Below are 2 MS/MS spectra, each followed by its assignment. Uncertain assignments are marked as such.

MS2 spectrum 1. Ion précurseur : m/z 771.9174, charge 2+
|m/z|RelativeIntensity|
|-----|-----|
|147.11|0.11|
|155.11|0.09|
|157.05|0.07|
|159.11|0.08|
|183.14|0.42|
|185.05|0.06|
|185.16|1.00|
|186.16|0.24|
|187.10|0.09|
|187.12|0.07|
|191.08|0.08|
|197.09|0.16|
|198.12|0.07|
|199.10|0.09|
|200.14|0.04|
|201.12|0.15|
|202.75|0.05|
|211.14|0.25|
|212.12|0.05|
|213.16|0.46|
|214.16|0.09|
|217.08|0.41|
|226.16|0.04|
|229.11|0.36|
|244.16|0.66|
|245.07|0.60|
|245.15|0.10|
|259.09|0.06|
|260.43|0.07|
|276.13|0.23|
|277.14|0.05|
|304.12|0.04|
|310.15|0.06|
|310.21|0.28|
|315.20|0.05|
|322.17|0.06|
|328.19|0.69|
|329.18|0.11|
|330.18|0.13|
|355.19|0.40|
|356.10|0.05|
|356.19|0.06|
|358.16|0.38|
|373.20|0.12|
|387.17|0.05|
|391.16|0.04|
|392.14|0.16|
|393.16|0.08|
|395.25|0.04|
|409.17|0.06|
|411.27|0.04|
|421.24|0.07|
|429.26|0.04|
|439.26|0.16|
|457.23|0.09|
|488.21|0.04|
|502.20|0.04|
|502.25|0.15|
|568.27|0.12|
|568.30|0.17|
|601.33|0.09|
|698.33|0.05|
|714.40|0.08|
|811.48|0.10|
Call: VLDEFQPLVEEPK (near certain)
Chemical formula: C71H111N15O23
Monoisotopic mass: 1541.7977 Da
Precursor error: +14.6 ppm
Explained intensity: 50%
Bond coverage: 9 of 12
Neutral mass: 1541.820 Da
Marked peaks: 185.16 [a2], 186.16 [a2 isotope], 213.16 [b2], 214.16 [b2 isotope], 226.16 [y2-H2O], 244.16 [y2], 310.21 [PLV internal], 328.19 [b3], 355.19 [y3-H2O], 356.19 [y3-NH3], 358.16 [LDE internal], 373.20 [y3], 392.14 [DEF internal], 457.23 [b4], 502.25 [y4], 568.30 [PLVEE internal], 601.33 [y5], 714.40 [y6], 811.48 [y7]

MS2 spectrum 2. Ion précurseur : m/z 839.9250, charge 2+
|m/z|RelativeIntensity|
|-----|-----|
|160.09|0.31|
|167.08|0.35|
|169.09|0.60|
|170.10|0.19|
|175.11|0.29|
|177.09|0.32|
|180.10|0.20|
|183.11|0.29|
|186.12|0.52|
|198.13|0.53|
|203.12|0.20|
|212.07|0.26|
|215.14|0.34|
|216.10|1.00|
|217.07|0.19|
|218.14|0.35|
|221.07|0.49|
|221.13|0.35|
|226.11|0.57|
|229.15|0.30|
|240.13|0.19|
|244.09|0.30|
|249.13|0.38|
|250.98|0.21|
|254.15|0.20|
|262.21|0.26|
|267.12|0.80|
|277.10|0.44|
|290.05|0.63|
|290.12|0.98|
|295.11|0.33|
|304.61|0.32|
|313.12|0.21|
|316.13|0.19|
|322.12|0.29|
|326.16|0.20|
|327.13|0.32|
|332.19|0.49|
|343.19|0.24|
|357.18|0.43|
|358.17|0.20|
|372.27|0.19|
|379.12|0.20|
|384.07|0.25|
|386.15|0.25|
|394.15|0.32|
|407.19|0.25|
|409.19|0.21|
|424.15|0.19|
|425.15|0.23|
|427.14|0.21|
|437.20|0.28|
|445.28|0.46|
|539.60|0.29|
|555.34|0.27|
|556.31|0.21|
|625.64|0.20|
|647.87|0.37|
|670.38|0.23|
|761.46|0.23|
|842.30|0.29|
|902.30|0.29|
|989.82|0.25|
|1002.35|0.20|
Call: AAM(+15.99)FENTPLDQLGQK (likely)
Neutral mass: 1677.835 Da
Marked peaks: 290.12 [b3], 332.19 [y3], 409.19 [a4], 437.20 [b4], 445.28 [y4], 556.31 [y5-NH3], 670.38 [y6-H2O]

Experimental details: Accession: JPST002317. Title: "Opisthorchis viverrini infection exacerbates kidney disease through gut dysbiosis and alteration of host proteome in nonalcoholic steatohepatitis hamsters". The study asks how a high-fat high-fructose (HFF) diet combined with Opisthorchis viverrini liver fluke infection affects kidney disease through gut microbiome and host proteome changes in hamsters. Hamsters were fed a normal or HFF diet, with or without O. viverrini infection, for three months. Host proteins in feces were profiled by label-free LC-MS/MS, with three injections per sample. The digesting enzyme was trypsin.